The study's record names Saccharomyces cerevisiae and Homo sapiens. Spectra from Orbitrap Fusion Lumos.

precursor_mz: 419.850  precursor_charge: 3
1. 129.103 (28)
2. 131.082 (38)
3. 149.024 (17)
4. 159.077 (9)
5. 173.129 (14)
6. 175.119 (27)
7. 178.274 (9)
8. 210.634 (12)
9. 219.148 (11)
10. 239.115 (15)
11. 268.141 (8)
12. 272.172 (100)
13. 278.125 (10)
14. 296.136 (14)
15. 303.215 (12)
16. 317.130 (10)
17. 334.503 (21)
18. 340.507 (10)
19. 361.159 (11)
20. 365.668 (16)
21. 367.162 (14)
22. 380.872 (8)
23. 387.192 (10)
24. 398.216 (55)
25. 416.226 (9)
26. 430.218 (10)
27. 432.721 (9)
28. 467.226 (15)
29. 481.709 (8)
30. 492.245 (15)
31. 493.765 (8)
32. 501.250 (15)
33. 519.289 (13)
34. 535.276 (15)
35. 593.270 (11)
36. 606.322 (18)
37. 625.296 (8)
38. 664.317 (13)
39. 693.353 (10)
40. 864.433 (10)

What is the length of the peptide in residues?
Peptide length = 11 residues.

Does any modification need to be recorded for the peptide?
Yes (phosphorylation on S9).

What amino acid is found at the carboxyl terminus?
R (arginine).

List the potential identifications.
SAHTVEHGS[+79.9663]PR (very high)

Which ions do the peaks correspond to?
131.082,a2
159.077,b2
175.119,y1
239.115,int(HT)
268.141,a3
272.172,y2
278.125,b3-H2O
296.136,b3
317.130,y5++
367.162,y9+++
387.192,parent-H3PO4+++
398.216,y4-H3PO4
432.721,y8-H3PO4++
467.226,int(HTVE)
481.709,y8++
501.250,y9-H3PO4++
535.276,y5-H3PO4
625.296,b6
664.317,y6-H3PO4
864.433,y8-H3PO4